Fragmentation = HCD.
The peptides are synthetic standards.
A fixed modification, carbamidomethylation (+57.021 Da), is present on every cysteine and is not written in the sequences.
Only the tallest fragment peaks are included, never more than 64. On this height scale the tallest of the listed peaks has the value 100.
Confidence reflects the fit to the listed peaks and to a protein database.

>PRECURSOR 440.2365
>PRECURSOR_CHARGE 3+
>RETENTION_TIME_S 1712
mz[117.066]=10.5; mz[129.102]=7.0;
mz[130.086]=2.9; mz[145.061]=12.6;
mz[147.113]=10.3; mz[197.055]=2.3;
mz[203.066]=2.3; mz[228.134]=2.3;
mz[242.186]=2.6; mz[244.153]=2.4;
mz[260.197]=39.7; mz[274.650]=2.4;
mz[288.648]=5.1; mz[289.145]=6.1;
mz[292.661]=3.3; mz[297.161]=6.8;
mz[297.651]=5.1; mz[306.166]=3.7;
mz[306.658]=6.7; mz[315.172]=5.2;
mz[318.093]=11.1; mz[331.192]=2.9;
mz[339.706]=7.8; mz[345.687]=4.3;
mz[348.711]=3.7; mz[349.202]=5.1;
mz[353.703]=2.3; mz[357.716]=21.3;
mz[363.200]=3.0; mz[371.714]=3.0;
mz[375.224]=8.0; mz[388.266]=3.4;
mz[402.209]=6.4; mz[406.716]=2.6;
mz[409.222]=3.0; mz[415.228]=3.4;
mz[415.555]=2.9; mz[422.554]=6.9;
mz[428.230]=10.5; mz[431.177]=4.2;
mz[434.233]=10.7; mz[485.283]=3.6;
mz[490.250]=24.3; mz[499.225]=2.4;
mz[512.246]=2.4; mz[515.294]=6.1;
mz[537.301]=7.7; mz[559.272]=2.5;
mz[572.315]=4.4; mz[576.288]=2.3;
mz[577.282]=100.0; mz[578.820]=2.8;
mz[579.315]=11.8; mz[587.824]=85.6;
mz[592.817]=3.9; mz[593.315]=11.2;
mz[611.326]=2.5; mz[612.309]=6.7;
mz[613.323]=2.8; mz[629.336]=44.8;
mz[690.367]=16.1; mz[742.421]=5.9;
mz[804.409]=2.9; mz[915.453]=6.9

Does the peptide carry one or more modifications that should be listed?
Nope.

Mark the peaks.
147.113,y1
260.197,y2
375.224,y3
490.250,y4
577.282,y5
289.145,y5++
690.367,y6
345.687,y6++
804.409,y7
537.301,y9++
587.824,y10++
145.061,b2
402.209,b4
515.294,b5
629.336,b6
315.172,b6++
742.421,b7
371.714,b7++
415.228,b8++
129.102,y1-H2O
130.086,y1-NH3
242.186,y2-H2O
559.272,y5-H2O
578.820,y10-H2O++
579.315,y10-NH3++
611.326,b6-H2O
612.309,b6-NH3
306.166,b6-H2O++
306.658,b6-NH3++
363.200,b7-NH3++
406.716,b8-NH3++
117.066,a2
434.233,p-H2O+++
203.066,internal-SD
228.134,internal-LN
318.093,internal-SDD
431.177,internal-ISDD
485.283,internal-TRLN

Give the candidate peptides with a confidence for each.
GSTRLNISDDLK
Posterior probability: 99%

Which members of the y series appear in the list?
y1, y2, y3, y4, y5, y6, y7, y9 and y10.